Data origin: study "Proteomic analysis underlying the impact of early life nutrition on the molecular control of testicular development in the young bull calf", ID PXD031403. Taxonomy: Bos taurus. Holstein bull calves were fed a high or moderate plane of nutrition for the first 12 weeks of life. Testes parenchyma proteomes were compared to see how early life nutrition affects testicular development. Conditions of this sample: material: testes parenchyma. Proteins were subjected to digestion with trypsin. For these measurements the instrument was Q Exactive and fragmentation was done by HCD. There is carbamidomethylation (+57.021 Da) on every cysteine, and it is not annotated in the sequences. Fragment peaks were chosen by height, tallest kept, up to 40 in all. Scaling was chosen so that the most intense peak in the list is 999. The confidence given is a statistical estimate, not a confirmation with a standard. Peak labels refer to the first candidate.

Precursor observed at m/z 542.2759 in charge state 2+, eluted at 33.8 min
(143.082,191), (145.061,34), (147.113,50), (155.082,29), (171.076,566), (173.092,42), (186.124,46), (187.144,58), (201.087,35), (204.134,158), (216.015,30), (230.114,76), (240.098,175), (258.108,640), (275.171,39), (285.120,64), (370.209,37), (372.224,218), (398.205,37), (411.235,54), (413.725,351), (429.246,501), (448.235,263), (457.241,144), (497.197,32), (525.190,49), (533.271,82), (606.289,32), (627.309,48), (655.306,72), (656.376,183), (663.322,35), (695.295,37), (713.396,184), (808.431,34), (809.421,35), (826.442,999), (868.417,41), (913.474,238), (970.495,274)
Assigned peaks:
147.113  y1 +K
204.134  y2 +G
275.171  y3 +A
372.224  y4 +P
429.246  y5 +G
655.306  b6
186.124  y2-H2O
627.309  y7-H2O
695.295  b7-NH3
533.271  precursor-H2O^2
Hits: {"QPNVESGPAGK": "secure, 99%"}
Mods: none
Elemental formula: C45H74N14O17
Theoretical neutral mass: 1082.5356 Da
Explained intensity: 20%
Protein match: Paralemmin 3 (PALM3, A0A3Q1LZW1)
Position in protein: 140-150
Taxon: Bos taurus
Precursor neutral mass: 1082.537 Da
Cleavage: one end was not made by the enzyme